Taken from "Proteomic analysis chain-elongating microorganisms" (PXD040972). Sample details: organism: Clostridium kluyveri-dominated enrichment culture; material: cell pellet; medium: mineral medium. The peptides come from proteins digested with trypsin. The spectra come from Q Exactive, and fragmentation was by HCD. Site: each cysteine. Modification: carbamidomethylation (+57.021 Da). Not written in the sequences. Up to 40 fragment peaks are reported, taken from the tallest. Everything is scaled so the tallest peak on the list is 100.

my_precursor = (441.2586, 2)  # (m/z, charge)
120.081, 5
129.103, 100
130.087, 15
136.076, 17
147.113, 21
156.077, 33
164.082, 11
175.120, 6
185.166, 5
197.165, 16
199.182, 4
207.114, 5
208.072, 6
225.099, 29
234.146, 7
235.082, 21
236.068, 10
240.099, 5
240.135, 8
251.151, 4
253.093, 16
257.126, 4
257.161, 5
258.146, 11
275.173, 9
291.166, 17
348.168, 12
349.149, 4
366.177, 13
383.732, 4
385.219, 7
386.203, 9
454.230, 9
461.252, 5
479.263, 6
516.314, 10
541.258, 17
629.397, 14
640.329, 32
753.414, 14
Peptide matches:
- KIVSYGSK, near certain, 99%
Modified residues: none | Precursor mass error: +0.9 ppm | Matched intensity: 46% | Measured neutral mass: 880.503 Da
Labelled peaks:
120.081, 5 unknown
129.103, 100 y1-H2O
130.087, 15 y1-NH3
136.076, 17 imm Y
147.113, 21 y1
156.077, 33 unknown
164.082, 11 unknown
175.120, 6 unknown
185.166, 5 unknown
197.165, 16 unknown
199.182, 4 unknown
207.114, 5 unknown
208.072, 6 unknown
225.099, 29 unknown
234.146, 7 y2
235.082, 21 unknown
236.068, 10 unknown
240.099, 5 unknown
240.135, 8 unknown
251.151, 4 unknown
253.093, 16 unknown
257.126, 4 unknown
257.161, 5 unknown
258.146, 11 unknown
275.173, 9 unknown
291.166, 17 y3
348.168, 12 unknown
349.149, 4 unknown
366.177, 13 unknown
383.732, 4 unknown
385.219, 7 unknown
386.203, 9 unknown
454.230, 9 y4
461.252, 5 unknown
479.263, 6 unknown
516.314, 10 unknown
541.258, 17 y5
629.397, 14 unknown
640.329, 32 y6
753.414, 14 y7